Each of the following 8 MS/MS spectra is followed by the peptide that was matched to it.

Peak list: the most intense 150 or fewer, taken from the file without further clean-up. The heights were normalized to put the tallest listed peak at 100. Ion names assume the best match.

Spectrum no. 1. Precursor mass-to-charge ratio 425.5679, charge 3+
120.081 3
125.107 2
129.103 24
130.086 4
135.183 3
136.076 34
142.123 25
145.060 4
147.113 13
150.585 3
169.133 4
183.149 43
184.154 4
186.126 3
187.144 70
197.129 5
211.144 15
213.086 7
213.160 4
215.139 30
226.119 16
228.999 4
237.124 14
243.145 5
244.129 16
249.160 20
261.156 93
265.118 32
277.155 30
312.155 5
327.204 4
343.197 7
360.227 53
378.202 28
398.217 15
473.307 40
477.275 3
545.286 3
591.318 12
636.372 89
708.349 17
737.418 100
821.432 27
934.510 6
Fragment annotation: {"147.11": "y1", "261.16": "y2", "398.22": "y3", "545.29": "y4", "708.35": "y5", "821.43": "y6", "934.51": "y7", "145.06": "b2", "244.13": "b3", "129.10": "y1-H2O", "130.09": "y1-NH3", "243.15": "y2-H2O", "226.12": "b3-H2O", "120.08": "imm(F)", "136.08": "imm(Y)"}
Candidate peptides:
1) SGVPLLYFHNK, 0.99

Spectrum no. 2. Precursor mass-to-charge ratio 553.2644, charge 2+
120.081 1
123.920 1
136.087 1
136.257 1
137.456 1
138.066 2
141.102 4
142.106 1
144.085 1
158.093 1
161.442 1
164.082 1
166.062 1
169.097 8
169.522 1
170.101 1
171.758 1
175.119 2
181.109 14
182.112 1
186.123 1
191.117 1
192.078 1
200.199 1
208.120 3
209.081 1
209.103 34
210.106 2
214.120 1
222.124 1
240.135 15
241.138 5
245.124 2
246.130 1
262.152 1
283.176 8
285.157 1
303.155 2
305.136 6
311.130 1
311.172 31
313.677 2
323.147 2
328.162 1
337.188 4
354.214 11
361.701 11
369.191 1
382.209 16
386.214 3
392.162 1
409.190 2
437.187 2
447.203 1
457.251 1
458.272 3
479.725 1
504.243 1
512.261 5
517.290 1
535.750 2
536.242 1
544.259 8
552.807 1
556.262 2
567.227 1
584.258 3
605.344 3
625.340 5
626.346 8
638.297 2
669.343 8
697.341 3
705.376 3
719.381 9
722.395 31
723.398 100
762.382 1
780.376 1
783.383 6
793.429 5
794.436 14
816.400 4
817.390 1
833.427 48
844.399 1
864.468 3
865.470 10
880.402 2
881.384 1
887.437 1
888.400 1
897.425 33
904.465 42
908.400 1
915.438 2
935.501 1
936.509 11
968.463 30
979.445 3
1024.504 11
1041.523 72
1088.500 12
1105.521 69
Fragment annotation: {"175.12": "y1", "262.15": "y2", "409.19": "y3", "669.34": "y5", "783.38": "y6", "897.43": "y7", "968.46": "y8", "209.10": "b2", "323.15": "b3", "437.19": "b4", "584.26": "b5", "697.34": "b6", "158.09": "y1-NH3", "245.12": "y2-NH3", "392.16": "y3-NH3", "458.27": "y4-CH4SO", "605.34": "y5-CH4SO", "719.38": "y6-CH4SO", "833.43": "y7-CH4SO", "880.40": "y7-NH3", "904.47": "y8-CH4SO", "305.14": "b3-H2O", "567.23": "b5-NH3", "780.38": "b7-CH4SO", "181.11": "a2", "556.26": "a5", "544.26": "prec-H2O++", "1105.52": "prec", "120.08": "imm(F)", "182.11": "a2 iso1", "210.11": "b2 iso1", "246.13": "y2-NH3 iso1"}
Candidate peptides:
1) HANNFIM(+15.99)SR, 0.99

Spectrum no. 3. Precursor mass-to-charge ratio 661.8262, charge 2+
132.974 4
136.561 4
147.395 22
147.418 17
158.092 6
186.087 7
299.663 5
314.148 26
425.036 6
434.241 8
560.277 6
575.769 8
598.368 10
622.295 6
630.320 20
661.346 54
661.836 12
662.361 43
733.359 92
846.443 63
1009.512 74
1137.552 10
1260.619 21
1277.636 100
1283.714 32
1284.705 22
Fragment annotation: {"434.24": "y4", "733.36": "y7", "846.44": "y8", "1009.51": "y9", "1137.55": "y10", "186.09": "b2", "314.15": "b3", "560.28": "y10-H2O++", "158.09": "a2"}
Candidate peptides:
1) NAQYLGNQTGTR, 0.90

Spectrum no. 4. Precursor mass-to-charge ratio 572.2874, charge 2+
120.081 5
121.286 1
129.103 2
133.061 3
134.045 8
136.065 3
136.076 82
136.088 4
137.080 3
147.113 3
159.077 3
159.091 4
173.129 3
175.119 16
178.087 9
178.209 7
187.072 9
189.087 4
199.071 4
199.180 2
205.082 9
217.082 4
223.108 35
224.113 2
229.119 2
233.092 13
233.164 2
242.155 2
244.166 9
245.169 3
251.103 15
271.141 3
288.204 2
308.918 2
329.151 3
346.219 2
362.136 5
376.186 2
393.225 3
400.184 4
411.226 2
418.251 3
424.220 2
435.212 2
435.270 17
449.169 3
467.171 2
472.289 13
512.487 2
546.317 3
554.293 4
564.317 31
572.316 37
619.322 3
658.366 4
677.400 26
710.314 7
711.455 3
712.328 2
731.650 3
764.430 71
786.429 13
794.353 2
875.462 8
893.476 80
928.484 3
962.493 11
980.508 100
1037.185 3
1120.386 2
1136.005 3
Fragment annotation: {"175.12": "y1", "288.20": "y2", "435.27": "y3", "564.32": "y4", "677.40": "y5", "764.43": "y6", "893.48": "y7", "980.51": "y8", "251.10": "b2", "418.25": "y3-NH3", "875.46": "y7-H2O", "962.49": "y8-H2O", "233.09": "b2-H2O", "362.14": "b3-H2O", "449.17": "b4-H2O", "223.11": "a2", "189.09": "SE-CO internal", "199.07": "SE-H2O internal", "217.08": "SE internal", "120.08": "imm(F)", "136.08": "imm(Y)", "137.08": "imm(Y) iso1", "224.11": "a2 iso1"}
Candidate peptides:
1) YSESIEFIR, 0.99

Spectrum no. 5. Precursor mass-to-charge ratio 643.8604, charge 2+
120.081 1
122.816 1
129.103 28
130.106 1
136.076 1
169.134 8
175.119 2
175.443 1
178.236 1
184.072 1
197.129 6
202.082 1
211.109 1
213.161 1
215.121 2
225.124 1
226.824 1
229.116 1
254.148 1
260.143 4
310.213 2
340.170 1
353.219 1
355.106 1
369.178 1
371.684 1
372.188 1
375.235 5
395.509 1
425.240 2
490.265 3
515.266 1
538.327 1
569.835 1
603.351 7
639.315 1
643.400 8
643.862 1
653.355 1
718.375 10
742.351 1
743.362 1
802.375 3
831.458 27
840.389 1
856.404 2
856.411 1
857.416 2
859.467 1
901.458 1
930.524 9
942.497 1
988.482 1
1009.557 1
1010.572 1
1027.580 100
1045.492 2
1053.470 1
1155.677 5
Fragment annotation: {"175.12": "y1", "375.24": "y3", "490.27": "y4", "603.35": "y5", "718.38": "y6", "831.46": "y7", "930.52": "y8", "1027.58": "y9", "1155.68": "y10", "260.14": "b2", "569.84": "y10-NH3++", "340.17": "b3-NH3", "643.86": "prec++", "169.13": "PV-CO internal", "197.13": "PV internal", "213.16": "VL internal", "310.21": "PVL internal", "425.24": "PVLD internal", "538.33": "PVLDI internal", "653.36": "PVLDID internal"}
Candidate peptides:
1) MKPVLDIDSLR, 0.99

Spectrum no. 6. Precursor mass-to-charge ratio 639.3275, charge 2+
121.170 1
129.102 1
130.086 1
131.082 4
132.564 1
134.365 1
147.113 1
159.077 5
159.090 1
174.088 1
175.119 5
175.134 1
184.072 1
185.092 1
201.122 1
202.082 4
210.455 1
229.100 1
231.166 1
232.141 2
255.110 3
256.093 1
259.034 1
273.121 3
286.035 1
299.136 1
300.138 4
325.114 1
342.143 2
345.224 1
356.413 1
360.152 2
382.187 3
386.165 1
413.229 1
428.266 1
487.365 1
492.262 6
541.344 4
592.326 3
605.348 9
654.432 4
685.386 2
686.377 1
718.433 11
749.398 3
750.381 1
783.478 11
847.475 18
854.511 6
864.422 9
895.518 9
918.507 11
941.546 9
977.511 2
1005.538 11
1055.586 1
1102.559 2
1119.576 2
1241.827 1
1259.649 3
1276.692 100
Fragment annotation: {"175.12": "y1", "232.14": "y2", "345.22": "y3", "492.26": "y4", "605.35": "y5", "718.43": "y6", "847.48": "y7", "918.51": "y8", "1005.54": "y9", "1119.58": "y10", "159.08": "b2", "273.12": "b3", "360.15": "b4", "541.34": "y5-CH4SO", "654.43": "y6-CH4SO", "783.48": "y7-CH4SO", "854.51": "y8-CH4SO", "941.55": "y9-CH4SO", "1055.59": "y10-CH4SO", "1102.56": "y10-NH3", "255.11": "b3-H2O", "256.09": "b3-NH3", "342.14": "b4-H2O", "131.08": "a2"}
Candidate peptides:
1) SANSAELIM(+15.99)LGR, 0.99

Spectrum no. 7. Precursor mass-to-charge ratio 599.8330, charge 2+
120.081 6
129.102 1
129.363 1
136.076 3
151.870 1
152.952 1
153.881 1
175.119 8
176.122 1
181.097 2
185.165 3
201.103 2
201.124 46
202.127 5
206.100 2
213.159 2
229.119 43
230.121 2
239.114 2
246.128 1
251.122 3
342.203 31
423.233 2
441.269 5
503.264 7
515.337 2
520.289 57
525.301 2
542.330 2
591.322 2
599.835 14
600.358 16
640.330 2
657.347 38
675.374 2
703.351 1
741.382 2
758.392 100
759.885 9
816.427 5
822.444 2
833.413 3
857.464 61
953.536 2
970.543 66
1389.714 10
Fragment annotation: {"175.12": "y1", "423.23": "y3", "520.29": "y4", "657.35": "y5", "758.39": "y6", "857.46": "y7", "970.54": "y8", "229.12": "b2", "342.20": "b3", "441.27": "b4", "503.26": "y4-NH3", "201.12": "a2", "591.32": "prec-NH3++", "599.84": "prec++", "185.17": "LV-CO internal", "213.16": "LV internal", "239.11": "TH internal", "120.08": "imm(F)", "176.12": "y1 iso1", "202.13": "a2 iso1", "230.12": "b2 iso1"}
Candidate peptides:
1) DILVTHPFTR, 0.99

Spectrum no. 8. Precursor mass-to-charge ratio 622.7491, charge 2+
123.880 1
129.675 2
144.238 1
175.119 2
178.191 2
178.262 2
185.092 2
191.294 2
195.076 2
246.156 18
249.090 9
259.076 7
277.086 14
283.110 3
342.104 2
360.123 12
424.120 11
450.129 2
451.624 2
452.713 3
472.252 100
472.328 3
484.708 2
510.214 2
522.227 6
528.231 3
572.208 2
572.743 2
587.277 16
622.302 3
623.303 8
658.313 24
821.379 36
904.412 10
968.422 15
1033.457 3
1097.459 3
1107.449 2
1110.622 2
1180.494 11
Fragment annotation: {"175.12": "y1", "246.16": "y2", "472.25": "y4", "587.28": "y5", "658.31": "y6", "821.38": "y7", "968.42": "y8", "484.71": "y8++", "1097.46": "y9", "277.09": "b2", "424.12": "b3", "904.41": "y8-CH4SO", "452.71": "y8-CH4SO++", "1033.46": "y9-CH4SO", "259.08": "b2-H2O", "360.12": "b3-CH4SO", "249.09": "a2"}
Candidate peptides:
1) M(+15.99)EM(+15.99)YADPEAR, 0.99

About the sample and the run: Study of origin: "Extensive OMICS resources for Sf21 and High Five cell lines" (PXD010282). The study covers Spodoptera frugiperda and Trichoplusia ni. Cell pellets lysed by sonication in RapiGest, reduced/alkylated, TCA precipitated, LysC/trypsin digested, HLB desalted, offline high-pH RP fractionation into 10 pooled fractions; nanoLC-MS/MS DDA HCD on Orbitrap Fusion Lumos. The protease used was trypsin. Note that fragments of known charge are reported as if singly charged.